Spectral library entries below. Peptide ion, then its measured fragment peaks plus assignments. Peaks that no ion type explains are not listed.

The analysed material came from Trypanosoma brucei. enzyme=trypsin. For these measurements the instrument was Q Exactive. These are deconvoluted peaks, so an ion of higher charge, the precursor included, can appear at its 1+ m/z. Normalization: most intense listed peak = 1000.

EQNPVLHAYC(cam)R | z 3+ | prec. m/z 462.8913
101.072, 145 <immonium Q>
102.056, 318 <a1>
110.072, 651 <immonium H>
136.076, 1000 <immonium Y>
158.093, 277 <y1-NH3>
175.119, 690 <y1>
240.099, 275 <b2-H2O>
353.658, 257 <y5^2+>
498.209, 152 <y3>
569.251, 517 <y4>
706.309, 627 <y5>
819.395, 781 <y6>
918.462, 145 <y7>
1015.518, 915 <y8>
1129.559, 139 <y9>
Certainty: 99%

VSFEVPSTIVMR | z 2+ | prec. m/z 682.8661
102.056, 35 <immonium E>
120.081, 224 <immonium F>
159.113, 26 <a2>
169.097, 27 <b2-H2O>
175.119, 62 <y1>
187.108, 44 <b2>
286.141, 13 <internal PST>
316.166, 71 <b3-H2O>
334.175, 20 <b3>
346.142, 15 <internal SFE-H2O>
364.151, 106 <internal SFE>
376.187, 35 <internal FEV>
435.224, 47 <a4>
445.209, 29 <b4-H2O>
463.220, 150 <b4>
619.361, 27 <y5>
706.400, 22 <y6>
785.429, 15 <y7-H2O>
786.420, 17 <y7-NH3>
803.445, 1000 <y7>
902.515, 130 <y8>
1031.553, 59 <y9>
Certainty: 99%